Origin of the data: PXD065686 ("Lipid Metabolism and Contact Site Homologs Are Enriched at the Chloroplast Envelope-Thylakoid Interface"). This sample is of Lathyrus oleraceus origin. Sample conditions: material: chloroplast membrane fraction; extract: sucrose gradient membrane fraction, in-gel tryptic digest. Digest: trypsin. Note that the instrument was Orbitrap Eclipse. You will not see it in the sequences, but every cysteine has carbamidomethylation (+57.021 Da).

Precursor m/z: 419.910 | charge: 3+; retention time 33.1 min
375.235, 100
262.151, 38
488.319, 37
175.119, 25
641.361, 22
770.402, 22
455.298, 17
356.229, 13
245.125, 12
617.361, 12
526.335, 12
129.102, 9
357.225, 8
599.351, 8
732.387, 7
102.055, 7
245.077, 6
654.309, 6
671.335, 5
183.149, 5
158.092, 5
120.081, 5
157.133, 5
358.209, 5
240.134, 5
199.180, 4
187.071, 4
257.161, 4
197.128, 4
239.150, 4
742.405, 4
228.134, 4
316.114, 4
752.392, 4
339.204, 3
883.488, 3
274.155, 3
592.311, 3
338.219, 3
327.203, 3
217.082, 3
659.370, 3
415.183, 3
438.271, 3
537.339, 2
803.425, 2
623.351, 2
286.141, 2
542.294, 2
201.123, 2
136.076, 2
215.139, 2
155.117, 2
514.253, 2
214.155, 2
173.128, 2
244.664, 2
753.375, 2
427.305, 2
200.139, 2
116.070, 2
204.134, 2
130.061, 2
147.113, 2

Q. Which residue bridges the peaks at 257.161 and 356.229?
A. The residue matching the gap of 99.068 is valine (V), residue mass 99.068.

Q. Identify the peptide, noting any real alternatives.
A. KQVVADEIISR [confident, 99%]

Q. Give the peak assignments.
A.
| m/z | ion |
|---|---|
| 375.235 | y3 |
| 262.151 | y2 |
| 488.319 | y4 |
| 175.119 | y1 |
| 641.361 | b6 |
| 770.402 | b7 |
| 455.298 | b4 |
| 356.229 | b3 |
| 245.125 | y2-NH3 |
| 617.361 | y5 |
| 526.335 | b5 |
| 357.225 | y3-H2O |
| 599.351 | y5-H2O |
| 732.387 | y6 |
| 102.055 | immonium E |
| 245.077 | int DE |
| 158.092 | y1-NH3 |
| 120.081 | b2-H2O^2+ |
| 358.209 | y3-NH3 |
| 240.134 | b2-NH3 |
| 187.071 | int AD |
| 257.161 | b2 |
| 239.150 | b2-H2O |
| 742.405 | a7 |
| 228.134 | int QV |
| 316.114 | int ADE |
| 752.392 | b7-H2O |
| 339.204 | b3-NH3 |
| 883.488 | b8 |
| 338.219 | b3-H2O |
| 327.203 | int QVV |
| 217.082 | int DE-CO |
| 415.183 | int VADE |
| 438.271 | b4-NH3 |
| 803.425 | y7 |
| 623.351 | b6-H2O |
| 286.141 | int VAD |
| 201.123 | int IS |
| 173.128 | int IS-CO |
| 244.664 | y4^2+ |
| 753.375 | b7-NH3 |
| 427.305 | a4 |
| 200.139 | int QV-CO |

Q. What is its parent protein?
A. prolycopene isomerase (KIW84_062501, A0A9D4W8L5, Pisum sativum), residues 503 to 513.

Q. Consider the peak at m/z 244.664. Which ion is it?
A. You are looking at y4^2+ at m/z 244.664, which corresponds to the last 4 residues (IISR), charge 2+.

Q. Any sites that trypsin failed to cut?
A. It contains 1, located after K1.

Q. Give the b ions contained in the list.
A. b2, b3, b4, b5, b6, b7 and b8.